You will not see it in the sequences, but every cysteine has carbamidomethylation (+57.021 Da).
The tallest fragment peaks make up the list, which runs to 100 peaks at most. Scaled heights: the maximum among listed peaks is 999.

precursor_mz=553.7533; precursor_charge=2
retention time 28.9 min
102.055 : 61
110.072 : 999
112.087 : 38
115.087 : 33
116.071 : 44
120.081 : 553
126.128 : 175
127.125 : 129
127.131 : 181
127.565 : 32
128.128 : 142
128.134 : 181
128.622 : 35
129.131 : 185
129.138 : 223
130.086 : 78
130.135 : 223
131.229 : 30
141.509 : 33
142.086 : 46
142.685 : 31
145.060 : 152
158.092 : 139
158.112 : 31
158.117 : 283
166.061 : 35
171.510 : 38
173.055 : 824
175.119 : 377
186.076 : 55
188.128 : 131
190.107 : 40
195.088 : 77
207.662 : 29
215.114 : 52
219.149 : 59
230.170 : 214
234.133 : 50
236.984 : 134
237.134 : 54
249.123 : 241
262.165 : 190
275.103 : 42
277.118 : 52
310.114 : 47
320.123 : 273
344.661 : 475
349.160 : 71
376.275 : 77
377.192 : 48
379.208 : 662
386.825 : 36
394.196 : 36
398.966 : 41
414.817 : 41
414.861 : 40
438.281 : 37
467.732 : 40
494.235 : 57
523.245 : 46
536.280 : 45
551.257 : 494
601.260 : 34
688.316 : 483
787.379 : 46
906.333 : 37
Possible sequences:
- (carb)-EFVHGDFGR - 99%
Modifications: carbamylation on the N-terminus
Share of listed intensity explained: 60%
Observed mass: 1105.492 Da
What each peak is: [(102.055, "imm(E)"), (110.072, "imm(H)"), (112.087, "imm(R-NH3)"), (120.081, "imm(F)"), (145.060, "a1+"), (158.092, "y1-NH3+"), (173.055, "b1+"), (175.119, "y1+"), (195.088, "int(HG)"), (215.114, "y2-NH3+"), (237.134, "int(VH)"), (310.114, "int(HGD)"), (320.123, "b2+"), (344.661, "y6++"), (379.208, "y3+"), (394.196, "y7++"), (467.732, "y8++"), (494.235, "y4+"), (551.257, "y5+"), (688.316, "y6+"), (787.379, "y7+")]

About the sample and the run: Origin (species): Homo sapiens. The sample: strain: U1810; material: lung cancer cell line cells; time: 32 h after transfection; method: TMT-10plex, HiRIEF, Q Exactive. For digestion, trypsin was used. Fragmentation used: HCD.